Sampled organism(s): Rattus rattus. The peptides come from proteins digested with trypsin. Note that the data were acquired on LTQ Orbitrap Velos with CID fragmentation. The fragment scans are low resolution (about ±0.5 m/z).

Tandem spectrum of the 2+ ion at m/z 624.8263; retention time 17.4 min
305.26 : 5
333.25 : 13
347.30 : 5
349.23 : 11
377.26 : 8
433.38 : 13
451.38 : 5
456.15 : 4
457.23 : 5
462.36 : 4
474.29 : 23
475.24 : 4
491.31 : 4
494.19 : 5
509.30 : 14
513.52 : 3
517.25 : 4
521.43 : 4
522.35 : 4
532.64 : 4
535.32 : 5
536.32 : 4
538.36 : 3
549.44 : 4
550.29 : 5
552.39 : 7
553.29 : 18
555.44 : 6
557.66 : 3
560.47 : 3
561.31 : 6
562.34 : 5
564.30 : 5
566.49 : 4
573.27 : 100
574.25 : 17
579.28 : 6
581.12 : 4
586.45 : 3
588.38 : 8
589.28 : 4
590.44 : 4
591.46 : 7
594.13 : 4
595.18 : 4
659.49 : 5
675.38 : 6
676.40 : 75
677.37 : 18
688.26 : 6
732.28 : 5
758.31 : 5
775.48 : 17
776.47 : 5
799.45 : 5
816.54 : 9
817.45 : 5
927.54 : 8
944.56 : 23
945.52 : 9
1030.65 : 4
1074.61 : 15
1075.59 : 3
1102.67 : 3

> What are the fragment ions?
377.26  y3 +SDR
474.29  y4 +P
573.27  y5 +V
816.54  y7 +QD
433.38  b1 +(+304.21)-Q
561.31  b2 +Q
676.40  b3 +D
775.48  b4 +V
1074.61  b7 +PSD
457.23  y4-NH3
799.45  y7-NH3
659.49  b3-NH3
475.24  y4 13C
574.25  y5 13C
677.37  b3 13C
776.47  b4 13C
817.45  y7 13C
1075.59  b7 13C

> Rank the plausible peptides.
(+304.21)-QQDVPSDR (0.99)

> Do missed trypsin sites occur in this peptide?
The peptide contains none.

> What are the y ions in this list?
y3, y4, y5 and y7.

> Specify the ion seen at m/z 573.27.
Ion: y5. m/z: 573.27. Corresponds to the last 5 residues (VPSDR), charge 1+.